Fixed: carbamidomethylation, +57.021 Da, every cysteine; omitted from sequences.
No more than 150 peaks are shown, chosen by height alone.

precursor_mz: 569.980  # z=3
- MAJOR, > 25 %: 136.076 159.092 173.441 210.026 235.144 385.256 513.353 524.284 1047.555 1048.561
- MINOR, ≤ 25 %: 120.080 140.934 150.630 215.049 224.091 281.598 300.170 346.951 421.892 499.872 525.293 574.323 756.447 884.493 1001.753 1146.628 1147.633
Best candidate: YVWLVYQQDKPLR
Confidence: high
PTMs: none; Intensity explained: 55%; Cleavages seen: 6 of 12; From protein: Phosphatidylethanolamine-binding protein 2 (Pbp2, Q8VIN1); Protein positions: 120-132; Protein's organism: Mus musculus
Fragment ions: 136.08: Imm-Y; 159.09: Imm-W; 235.14: a2+; 300.17: int(WL); 385.26: y3+; 513.35: y4+; 524.28: y8++; 756.45: y6+; 884.49: y7+; 1047.56: y8+; 1048.56: y8+ isotope; 1146.63: y9+; 1147.63: y9+ isotope

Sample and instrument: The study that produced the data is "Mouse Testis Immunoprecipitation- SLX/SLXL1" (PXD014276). The sample analysed here came from Mus musculus. Conditions of this sample: material: testis lysate; treatment: SLX/SLXL1 antibody immunoprecipitation. Digestion was done with trypsin. Peptide fragmentation: HCD.